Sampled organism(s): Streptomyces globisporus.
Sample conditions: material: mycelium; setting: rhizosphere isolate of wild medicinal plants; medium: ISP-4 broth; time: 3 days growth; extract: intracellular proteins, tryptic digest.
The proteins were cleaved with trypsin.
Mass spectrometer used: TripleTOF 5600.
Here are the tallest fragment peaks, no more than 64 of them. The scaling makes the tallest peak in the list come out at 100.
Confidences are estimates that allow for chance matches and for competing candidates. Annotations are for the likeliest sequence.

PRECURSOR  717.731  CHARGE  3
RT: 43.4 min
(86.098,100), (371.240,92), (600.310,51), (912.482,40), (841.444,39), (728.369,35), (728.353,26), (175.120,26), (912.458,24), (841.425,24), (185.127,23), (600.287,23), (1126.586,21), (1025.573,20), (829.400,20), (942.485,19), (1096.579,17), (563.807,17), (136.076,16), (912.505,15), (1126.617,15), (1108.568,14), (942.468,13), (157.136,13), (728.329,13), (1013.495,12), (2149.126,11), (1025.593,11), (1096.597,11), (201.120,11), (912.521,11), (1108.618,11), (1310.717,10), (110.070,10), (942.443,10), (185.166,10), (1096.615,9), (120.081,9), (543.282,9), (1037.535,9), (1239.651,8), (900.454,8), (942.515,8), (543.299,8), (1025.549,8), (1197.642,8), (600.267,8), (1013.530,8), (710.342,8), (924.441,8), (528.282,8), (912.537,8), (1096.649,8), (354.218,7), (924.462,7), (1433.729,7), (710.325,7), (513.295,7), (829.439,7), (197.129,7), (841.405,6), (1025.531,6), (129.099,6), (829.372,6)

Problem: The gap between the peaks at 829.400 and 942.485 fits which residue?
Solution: Peak-to-peak difference 113.085; matches leucine or isoleucine (L/I), residue mass 113.084.

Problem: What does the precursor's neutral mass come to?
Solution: Using (m/z − 1.00728) × 3, the mass is 2150.171 Da.

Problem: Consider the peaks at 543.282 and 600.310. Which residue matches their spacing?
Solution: The distance between the peaks is 57.028, which fits the residue mass of glycine (G), 57.021.

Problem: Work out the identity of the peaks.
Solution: [(175.120, "y1"), (371.240, "y3"), (543.282, "y5"), (600.310, "y6"), (728.369, "y7"), (841.444, "y8"), (912.482, "y9"), (1025.573, "y10"), (513.295, "y10++"), (1096.615, "y11"), (912.505, "y18++"), (829.400, "b8"), (942.485, "b9"), (528.282, "b10++"), (1126.617, "b11"), (563.807, "b11++"), (1310.717, "b13"), (354.218, "y3-NH3"), (120.081, "b2-H2O++"), (924.462, "b9-H2O"), (1108.618, "b11-H2O"), (185.127, "internal IA"), (197.129, "internal PV"), (86.098, "L/I immonium")]

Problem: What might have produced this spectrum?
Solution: QKAGTDLDLIAIALQGGDPVR, probability 99%

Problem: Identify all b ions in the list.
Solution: b8, b9, b10, b11 and b13.

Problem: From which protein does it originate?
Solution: Stress protein (D3105_20540, A0A423UWQ9), residues 41 to 61; the same sequence is also encoded elsewhere (other genes: 1).